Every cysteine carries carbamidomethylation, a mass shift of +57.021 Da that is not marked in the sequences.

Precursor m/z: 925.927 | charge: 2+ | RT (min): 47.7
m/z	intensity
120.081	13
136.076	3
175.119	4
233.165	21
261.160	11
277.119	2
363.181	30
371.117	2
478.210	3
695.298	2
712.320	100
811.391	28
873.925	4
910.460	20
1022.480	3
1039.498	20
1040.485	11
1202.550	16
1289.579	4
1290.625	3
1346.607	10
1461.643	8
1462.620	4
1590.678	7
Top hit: LFEDGSYEVVPHDGMR
Conf.: 99%
Mods: none; Cleavages seen: 12 of 15; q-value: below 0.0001; Protein match: Acetyltransferase component of pyruvate dehydrogenase complex (aceF, Q57D12); Measured neutral mass: 1849.839 Da; Order not shown by the fragments: L1-F2, P11-H12, G14-M15
Ion assignments:
120.08,Imm-F
136.08,Imm-Y
175.12,y1
233.17,a2
261.16,b2
277.12,FE internal
363.18,y3
478.21,y4
695.30,y6-NH3
712.32,y6
811.39,y7
910.46,y8
1022.48,y9-NH3
1039.50,y9
1202.55,y10
1289.58,y11
1346.61,y12
1461.64,y13
1590.68,y14

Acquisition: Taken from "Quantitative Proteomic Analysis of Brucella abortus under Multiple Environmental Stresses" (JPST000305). Taxon: Brucella abortus. Conditions of this sample: strain: 104-M; material: cells. The proteins were cleaved with trypsin. Note that the instrument was Q Exactive.